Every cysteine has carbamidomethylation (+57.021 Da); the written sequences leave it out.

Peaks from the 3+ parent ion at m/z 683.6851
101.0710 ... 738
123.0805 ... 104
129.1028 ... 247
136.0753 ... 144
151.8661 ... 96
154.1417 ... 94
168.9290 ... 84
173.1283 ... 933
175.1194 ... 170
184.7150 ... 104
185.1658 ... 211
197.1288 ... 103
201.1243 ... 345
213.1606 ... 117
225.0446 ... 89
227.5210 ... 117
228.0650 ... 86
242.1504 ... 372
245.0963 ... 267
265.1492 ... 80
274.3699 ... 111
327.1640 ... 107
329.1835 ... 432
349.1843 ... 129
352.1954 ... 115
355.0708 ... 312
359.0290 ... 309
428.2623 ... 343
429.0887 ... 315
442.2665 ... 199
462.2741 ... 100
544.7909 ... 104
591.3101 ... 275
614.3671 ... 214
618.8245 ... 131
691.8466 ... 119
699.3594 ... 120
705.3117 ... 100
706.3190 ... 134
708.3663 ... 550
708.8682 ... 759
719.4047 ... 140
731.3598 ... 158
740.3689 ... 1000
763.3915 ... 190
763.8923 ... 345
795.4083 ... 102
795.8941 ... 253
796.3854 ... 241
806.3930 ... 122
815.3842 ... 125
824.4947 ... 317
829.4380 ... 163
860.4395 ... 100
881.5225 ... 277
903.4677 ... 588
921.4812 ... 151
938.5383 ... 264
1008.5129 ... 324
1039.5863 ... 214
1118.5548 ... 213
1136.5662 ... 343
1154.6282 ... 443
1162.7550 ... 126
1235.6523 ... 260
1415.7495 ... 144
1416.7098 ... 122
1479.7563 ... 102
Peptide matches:
1. SLQLQPM[Oxidation]VQSW[Oxidation]KEISSR, probability 90%
Chemical formula: C88H145N25O29S | Monoisotopic mass: 2048.0361 Da | Error: -1.3 ppm | Matched intensity: 50% | Cleavages seen: 14 of 16 | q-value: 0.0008 | Protein: MIOREX complex component 9 (MRX9, Q07349) | Position in protein: 202-218 | Organism: Saccharomyces cerevisiae | Order taken from the database: S1-L2
Explained peaks:
ion	m/z
y1	175.1194
y3	349.1843
y4	462.2741
y5	591.3101
y6	719.4047
y7	921.4812
y8	1008.5129
y9	1136.5662
y10	1235.6523
y11^2+	691.8466
y12^2+	740.3689
b2	201.1243
b3	329.1835
b4	442.2665
y7-H2O	903.4677
y9-H2O	1118.5548
y12-CH4SO^2+	708.3663
y12-H2O^2+	731.3598
y13-NH3^2+	795.8941
a2	173.1283
imm. Q	101.0710
y12-CH4SO^2+ M+1	708.8682

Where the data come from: The biological material was derived from Saccharomyces cerevisiae. Sample details: material: mitochondria. Digested with trypsin. The instrument in this experiment was Orbitrap Exploris 480.